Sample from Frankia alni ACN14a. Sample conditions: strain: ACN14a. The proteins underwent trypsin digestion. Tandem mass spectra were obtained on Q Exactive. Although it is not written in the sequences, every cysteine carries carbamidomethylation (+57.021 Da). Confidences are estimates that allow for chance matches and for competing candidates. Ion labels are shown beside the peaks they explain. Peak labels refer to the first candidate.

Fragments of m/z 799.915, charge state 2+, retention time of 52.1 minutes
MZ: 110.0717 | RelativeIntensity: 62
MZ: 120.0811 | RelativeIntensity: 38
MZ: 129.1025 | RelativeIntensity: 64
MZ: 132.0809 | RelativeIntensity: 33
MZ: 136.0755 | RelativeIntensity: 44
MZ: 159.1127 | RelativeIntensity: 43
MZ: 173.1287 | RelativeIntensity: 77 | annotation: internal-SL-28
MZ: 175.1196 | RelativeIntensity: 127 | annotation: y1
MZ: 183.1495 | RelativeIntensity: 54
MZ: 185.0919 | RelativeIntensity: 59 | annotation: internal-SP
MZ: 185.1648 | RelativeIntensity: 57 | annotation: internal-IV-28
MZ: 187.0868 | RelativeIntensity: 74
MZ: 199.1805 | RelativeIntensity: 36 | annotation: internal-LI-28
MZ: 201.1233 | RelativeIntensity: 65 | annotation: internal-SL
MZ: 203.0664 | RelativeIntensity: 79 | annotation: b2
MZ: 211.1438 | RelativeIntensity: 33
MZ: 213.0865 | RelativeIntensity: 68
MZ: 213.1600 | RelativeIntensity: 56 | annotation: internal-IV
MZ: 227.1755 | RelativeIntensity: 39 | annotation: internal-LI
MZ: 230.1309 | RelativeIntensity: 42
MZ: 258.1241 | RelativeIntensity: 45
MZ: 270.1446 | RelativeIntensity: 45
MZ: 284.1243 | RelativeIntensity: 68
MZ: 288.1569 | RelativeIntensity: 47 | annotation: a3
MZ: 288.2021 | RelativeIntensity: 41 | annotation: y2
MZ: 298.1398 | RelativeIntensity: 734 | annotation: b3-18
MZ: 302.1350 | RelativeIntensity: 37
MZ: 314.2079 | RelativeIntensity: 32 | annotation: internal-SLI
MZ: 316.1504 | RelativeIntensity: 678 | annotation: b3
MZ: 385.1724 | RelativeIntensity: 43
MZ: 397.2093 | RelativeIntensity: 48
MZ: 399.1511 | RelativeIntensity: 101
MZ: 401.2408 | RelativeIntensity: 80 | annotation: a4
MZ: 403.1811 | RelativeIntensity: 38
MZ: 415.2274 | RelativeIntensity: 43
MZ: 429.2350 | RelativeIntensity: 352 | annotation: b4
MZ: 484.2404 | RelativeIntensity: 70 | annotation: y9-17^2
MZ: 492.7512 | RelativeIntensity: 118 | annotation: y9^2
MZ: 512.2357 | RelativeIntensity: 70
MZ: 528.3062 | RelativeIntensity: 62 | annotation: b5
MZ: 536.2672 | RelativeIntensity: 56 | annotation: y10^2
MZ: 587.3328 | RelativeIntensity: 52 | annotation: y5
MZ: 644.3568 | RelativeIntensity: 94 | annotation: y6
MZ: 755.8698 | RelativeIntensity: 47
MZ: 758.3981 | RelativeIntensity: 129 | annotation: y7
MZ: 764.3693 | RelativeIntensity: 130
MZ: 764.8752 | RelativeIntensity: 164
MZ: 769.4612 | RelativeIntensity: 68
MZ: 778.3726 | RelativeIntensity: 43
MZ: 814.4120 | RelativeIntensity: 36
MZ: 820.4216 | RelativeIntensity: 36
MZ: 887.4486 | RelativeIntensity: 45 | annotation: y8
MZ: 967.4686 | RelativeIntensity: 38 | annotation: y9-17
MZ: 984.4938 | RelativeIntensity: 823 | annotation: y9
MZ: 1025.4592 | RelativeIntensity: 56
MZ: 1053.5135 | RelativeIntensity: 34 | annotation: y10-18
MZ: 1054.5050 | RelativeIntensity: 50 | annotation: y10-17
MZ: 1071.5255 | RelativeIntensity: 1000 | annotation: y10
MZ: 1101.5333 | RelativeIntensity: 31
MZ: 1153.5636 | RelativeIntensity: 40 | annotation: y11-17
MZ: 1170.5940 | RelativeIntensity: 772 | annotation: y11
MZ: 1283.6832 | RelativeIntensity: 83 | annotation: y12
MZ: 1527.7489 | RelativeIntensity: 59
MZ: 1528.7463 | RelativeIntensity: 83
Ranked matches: {"DSLIVSPENGPAMIR": 0.99}
Modified residues: none
Elemental formula: C68H115N19O23S
Calculated mass: 1597.8134 Da
Matched intensity: 77%
Observed mass: 1597.815 Da